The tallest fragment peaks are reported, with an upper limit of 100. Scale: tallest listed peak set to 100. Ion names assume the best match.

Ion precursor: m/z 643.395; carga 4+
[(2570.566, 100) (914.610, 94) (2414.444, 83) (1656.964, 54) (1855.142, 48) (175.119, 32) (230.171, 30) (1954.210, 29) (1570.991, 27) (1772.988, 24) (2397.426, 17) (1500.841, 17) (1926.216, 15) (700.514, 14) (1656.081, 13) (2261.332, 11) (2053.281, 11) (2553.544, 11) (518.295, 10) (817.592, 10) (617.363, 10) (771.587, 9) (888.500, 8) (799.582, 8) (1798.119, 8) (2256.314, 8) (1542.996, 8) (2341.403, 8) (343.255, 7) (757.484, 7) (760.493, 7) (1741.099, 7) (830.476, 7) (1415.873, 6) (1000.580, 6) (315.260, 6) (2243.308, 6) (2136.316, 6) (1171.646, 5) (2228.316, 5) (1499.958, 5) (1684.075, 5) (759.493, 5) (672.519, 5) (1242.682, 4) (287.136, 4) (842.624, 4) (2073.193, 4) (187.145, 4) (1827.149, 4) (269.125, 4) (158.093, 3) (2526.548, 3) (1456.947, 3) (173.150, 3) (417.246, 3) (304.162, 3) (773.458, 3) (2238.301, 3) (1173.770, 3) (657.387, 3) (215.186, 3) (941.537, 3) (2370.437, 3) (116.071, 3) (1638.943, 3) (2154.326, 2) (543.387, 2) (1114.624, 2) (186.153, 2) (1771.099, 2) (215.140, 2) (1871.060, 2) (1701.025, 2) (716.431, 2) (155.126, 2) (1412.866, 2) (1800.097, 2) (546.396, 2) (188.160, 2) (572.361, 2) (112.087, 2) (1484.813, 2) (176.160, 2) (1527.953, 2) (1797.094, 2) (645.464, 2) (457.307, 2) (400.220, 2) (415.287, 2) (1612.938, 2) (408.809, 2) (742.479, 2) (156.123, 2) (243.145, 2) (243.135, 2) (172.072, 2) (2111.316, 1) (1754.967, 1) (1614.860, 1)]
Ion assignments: 175.119: y1; 304.162: y2; 417.246: y3; 518.295: y4; 617.363: y5; 716.431: y6; 773.458: y7; 830.476: y8; 1000.580: y10; 1114.624: y11; 1171.646: y12; 1242.682: y13; 1656.964: y15; 1871.060: y17; 2228.316: y18; 343.255: b1; 700.514: b2; 799.582: b3; 914.610: b4; 1456.947: b8; 1570.991: b9; 1684.075: b10; 1741.099: b11; 1798.119: b12; 1855.142: b13; 1954.210: b14; 2053.281: b15; 2154.326: b16; 158.093: y1-17; 287.136: y2-17; 400.220: y3-17; 1638.943: y15-18; 1754.967: y16-17; 2136.316: b16-18; 315.260: a1; 672.519: a2; 771.587: a3; 1542.996: a9; 1656.081: a10; 1827.149: a13; 1926.216: a14; 2570.566: parent; 172.072: GN internal; 187.145: TI-28 internal; 215.140: TI internal; 243.135: IE internal; 415.287: GK[TMT6plex] internal; 572.361: K[TMT6plex]VN[Deamidated] internal; 112.087: imm(R-17); 230.171: cleaved tag
Suggested sequence: [TMT6plex]-IK[TMT6plex]VN[Deamidated]GK[TMT6plex]AGNLGGGVVTIER
Confidence in the match: 98%
Mods: a TMT 6/10/11-plex tag on the N-terminus, a TMT 6/10/11-plex tag on K2, deamidation on N4 and a TMT 6/10/11-plex tag on K6 | Intensity explained: 67% | Cleavages seen: 17 of 18 | Protein: Large ribosomal subunit protein eL22 (RPL22, P35268) | Species: Homo sapiens | Order not fixed by the main ion series: G5-K6

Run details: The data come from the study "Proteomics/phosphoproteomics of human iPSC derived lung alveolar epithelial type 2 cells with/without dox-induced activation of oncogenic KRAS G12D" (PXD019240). The biological material was derived from Homo sapiens. Sample details: strain: iPSC line with NKX2-1 GFP and SFTPC tdTomato reporters; material: iPSC-derived alveolar epithelial type 2 cells; genotype: doxycycline-inducible KRAS G12D in AAVS1; extract: whole proteome; tmt mix: doxycycline vs vehicle. Proteolytic enzyme: trypsin. Acquisition was done on Q Exactive HF-X. Note that fragments of known charge are reported as if singly charged.